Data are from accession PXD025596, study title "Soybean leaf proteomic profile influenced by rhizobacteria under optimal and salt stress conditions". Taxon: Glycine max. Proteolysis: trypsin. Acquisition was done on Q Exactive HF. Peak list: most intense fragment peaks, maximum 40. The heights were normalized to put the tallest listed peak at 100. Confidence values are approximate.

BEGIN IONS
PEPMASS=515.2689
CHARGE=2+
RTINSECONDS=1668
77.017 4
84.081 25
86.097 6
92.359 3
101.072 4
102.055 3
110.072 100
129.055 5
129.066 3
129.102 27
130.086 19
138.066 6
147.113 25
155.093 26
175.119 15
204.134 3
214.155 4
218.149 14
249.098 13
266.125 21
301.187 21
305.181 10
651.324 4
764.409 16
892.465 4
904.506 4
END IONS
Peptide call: HQLSSTASAK
Reliability: high, 99%
Mods: none; Chemical formula: C42H72N14O16; Precursor mass error: -1.8 ppm; Backbone bonds with an ion: 6 of 9; Residues whose order the peaks leave open: S4-A7
Annotated peaks: 147.113 is y1 | 218.149 is y2 | 305.181 is y3 | 651.324 is y7 | 764.409 is y8 | 892.465 is y9 | 266.125 is b2 | 129.102 is y1-18 | 130.086 is y1-17 | 249.098 is b2-17 | 84.081 is imm(K-17) | 86.097 is imm(L/I) | 101.072 is imm(Q) | 110.072 is imm(H)